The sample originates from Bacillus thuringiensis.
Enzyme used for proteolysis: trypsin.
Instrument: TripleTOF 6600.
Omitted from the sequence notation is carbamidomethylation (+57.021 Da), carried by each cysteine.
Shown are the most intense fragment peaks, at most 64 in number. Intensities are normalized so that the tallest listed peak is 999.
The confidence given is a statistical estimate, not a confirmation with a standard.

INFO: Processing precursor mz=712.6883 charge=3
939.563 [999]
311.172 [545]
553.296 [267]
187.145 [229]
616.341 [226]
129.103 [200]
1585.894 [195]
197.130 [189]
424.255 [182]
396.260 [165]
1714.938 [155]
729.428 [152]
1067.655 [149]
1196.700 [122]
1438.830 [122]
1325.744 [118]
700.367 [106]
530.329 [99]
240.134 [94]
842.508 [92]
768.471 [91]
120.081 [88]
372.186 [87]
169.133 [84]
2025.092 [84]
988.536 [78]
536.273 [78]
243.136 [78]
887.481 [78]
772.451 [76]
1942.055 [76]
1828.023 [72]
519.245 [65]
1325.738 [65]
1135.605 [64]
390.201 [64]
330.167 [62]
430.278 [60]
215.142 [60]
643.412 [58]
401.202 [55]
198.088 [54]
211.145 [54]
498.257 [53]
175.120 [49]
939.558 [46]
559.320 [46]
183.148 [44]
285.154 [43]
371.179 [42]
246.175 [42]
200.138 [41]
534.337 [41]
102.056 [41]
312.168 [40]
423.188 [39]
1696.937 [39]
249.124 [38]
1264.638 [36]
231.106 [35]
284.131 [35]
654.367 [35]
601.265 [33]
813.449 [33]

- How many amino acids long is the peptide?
  Length: 19 residues.

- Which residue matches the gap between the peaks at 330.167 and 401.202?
  A gap of 71.035 fits alanine (A), residue mass 71.037.

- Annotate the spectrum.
  187.145 -> a2, 129.103 -> y1-H2O, 197.130 -> b2-H2O, 530.329 -> y5, 120.081 -> Imm-F, 988.536 -> y9, 887.481 -> y8, 772.451 -> y7, 1135.605 -> y10, 330.167 -> b3, 215.142 -> b2, 643.412 -> y6, 401.202 -> b4, 498.257 -> b5, 102.056 -> Imm-E, 1264.638 -> y11

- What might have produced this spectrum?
  TIDAPICTEFTDELGNIVK
P(correct): 99%

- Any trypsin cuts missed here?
  Count: 0.

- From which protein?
  Uncharacterized protein (COE48_03515, A0A9X6YFB1), residues 127 to 145 (shared; other genes: 5).